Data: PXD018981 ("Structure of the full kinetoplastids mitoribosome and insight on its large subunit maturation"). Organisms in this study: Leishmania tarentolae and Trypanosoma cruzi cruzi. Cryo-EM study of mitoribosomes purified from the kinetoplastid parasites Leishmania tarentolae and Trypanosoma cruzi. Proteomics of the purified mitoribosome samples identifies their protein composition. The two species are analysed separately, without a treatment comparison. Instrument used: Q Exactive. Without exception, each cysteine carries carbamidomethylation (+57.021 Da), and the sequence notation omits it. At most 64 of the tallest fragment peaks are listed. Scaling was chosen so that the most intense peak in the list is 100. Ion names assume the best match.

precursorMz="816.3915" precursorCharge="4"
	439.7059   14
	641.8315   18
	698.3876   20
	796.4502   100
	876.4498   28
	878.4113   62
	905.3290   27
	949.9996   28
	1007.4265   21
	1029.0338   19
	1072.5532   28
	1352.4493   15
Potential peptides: none found
Measured neutral mass: 3261.537 Da